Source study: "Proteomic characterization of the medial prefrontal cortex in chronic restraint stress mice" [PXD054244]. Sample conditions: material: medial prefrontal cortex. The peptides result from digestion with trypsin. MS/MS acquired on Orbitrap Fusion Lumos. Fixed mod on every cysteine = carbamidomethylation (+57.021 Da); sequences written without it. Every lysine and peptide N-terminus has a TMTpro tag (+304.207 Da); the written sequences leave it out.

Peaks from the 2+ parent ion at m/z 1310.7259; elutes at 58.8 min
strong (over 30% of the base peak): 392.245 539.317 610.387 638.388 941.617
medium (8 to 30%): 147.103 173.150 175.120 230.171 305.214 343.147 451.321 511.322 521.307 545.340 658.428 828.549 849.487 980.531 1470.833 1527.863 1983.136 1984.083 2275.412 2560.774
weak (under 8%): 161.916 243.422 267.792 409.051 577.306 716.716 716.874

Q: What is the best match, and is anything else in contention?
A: SFVPNMIGGASQADLAVLVISAR
Confidence: firm

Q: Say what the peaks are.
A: 539.317 [b2] | 638.388 [b3] | 941.617 [y9] | 610.387 [a3] | 392.245 [b1] | 1527.863 [y16] | 175.120 [y1] | 521.307 [b2-18] | 980.531 [b6] | 511.322 [a2] | 849.487 [b5] | 305.214 [cleaved tag] | 658.428 [y6] | 343.147 [internal-PNM] | 545.340 [y5] | 1470.833 [y15] | 828.549 [y8]

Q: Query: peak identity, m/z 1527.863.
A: The identity of the m/z 1527.863 peak is y16: the last 16 residues (GGASQADLAVLVISAR), charge 1+.

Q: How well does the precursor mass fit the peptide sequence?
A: Theoretical m/z = 1310.7262, thus error = -0.2 ppm.

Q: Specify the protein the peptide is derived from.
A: Eukaryotic peptide chain release factor GTP-binding subunit ERF3B (Gspt2, Q149F3), residues 297 to 319 (shared; other genes: 1).